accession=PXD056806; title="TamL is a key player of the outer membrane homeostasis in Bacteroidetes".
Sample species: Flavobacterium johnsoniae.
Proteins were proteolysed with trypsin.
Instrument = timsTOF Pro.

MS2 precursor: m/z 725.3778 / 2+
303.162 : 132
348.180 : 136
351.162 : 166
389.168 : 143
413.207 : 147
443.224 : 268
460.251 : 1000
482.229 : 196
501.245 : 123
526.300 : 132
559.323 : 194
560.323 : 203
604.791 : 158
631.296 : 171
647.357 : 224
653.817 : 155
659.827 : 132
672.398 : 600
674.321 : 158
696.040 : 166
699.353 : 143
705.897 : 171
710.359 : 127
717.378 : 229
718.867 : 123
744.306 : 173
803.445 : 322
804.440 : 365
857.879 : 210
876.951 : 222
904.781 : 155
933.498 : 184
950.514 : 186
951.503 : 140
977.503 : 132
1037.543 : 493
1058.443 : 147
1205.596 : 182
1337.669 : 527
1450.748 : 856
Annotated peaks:
460.251 y(4)
559.323 y(5) +V
672.398 y(6) +I
803.445 y(7) +M
950.514 y(8) +F
1037.543 y(9) +S
413.207 b(4)
443.224 y(4)-NH3
933.498 y(8)-NH3
1205.596 y(11)-NH3
659.827 y(12)-H2O 2+
482.229 b(5)-H2O
Peptide matches:
1. INGQSFMIVGQQK (0.99)
Mods: none; Elemental formula: C63H104N18O19S; Calculated monoisotopic mass: 1448.7446 Da; Mass error: -2.4 ppm; Share of listed intensity explained: 40%; Measured neutral mass: 1448.741 Da; Residues the ladder does not order: I1-Q4, G10-K13